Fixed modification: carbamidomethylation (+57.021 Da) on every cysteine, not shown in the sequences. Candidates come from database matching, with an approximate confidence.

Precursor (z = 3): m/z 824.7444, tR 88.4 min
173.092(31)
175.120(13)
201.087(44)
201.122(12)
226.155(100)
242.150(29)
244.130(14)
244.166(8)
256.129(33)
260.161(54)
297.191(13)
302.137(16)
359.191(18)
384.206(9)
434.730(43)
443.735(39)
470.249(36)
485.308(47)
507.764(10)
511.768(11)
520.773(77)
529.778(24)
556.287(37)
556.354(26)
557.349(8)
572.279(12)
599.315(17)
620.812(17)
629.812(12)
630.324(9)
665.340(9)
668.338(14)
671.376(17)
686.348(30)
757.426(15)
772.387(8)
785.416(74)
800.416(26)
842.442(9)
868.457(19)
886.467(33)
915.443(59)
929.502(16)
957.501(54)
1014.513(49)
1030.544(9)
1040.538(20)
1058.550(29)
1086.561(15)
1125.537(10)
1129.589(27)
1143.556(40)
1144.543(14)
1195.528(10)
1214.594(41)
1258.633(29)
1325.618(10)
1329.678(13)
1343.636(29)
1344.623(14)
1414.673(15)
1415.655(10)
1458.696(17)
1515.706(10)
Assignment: RLAEESVTATAEAEVDEDAPKP(+15.99)K (fair, 70%)
Neutral mass: 2471.211 Da
Labelled peaks:
260.161,y2
485.308,y4
556.354,y5
671.376,y6
800.416,y7
915.443,y8
1014.513,y9
507.764,y9++
1143.556,y10
572.279,y10++
1214.594,y11
1343.636,y12
1414.673,y13
1515.706,y14
599.315,b5
686.348,b6
785.416,b7
886.467,b8
443.735,b8++
957.501,b9
1058.550,b10
529.778,b10++
1129.589,b11
1258.633,b12
629.812,b12++
1329.678,b13
665.340,b13++
1458.696,b14
242.150,y2-H2O
1125.537,y10-H2O
1325.618,y12-H2O
668.338,b6-H2O
384.206,b7-H2O++
868.457,b8-H2O
434.730,b8-H2O++
470.249,b9-H2O++
1040.538,b10-H2O
520.773,b10-H2O++
556.287,b11-H2O++
620.812,b12-H2O++
757.426,a7
929.502,a9
173.092,int. TA
201.087,int. AE
201.122,int. VT
226.155,int. PK
244.130,int. ATA
297.191,int. APK
302.137,int. TAE
359.191,int. SVTA

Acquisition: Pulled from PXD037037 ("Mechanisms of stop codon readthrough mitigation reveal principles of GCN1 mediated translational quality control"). The study's record names Caenorhabditis elegans and Homo sapiens. Digestion of the proteins employed trypsin. Instrument: Q Exactive HF; fragmentation: HCD.